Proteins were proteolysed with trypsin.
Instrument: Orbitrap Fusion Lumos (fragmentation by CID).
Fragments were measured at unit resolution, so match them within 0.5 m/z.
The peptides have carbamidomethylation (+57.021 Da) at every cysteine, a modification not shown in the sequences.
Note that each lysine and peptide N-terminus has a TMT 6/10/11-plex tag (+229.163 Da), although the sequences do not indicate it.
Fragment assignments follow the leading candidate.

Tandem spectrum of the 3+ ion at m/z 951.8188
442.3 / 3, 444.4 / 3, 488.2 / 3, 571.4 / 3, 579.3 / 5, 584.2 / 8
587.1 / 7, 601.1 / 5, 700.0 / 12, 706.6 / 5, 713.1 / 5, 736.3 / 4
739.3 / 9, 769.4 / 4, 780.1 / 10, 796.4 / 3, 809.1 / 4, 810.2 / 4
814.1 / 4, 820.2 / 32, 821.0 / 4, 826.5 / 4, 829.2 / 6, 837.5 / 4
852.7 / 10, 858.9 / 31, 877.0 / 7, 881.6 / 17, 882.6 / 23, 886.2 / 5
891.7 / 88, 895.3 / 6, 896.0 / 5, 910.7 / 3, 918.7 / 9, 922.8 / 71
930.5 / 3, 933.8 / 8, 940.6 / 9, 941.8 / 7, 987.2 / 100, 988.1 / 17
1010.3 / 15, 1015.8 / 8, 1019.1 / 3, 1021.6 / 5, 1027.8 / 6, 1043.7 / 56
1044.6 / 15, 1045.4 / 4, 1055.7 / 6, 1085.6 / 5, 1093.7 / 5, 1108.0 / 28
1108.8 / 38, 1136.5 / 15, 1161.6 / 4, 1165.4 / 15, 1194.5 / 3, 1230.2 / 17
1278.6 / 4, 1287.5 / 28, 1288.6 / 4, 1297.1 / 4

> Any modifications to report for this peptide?
No reportable modification.

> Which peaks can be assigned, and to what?
987.2 b13++, 922.8 b12++, 1043.7 b14++, 1287.5 b18++, 1108.0 b15++, 881.6 y7, 1010.3 y8, 1165.4 b16++, 700.0 b8++, 780.1 b9++, 837.5 b10++, 442.3 b2, 571.4 b3

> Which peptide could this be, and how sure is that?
{"LVEEVKELCDGLELENEDVY": 0.99}

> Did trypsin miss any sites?
Count: 1. Location: after K6.

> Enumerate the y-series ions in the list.
y7 and y8.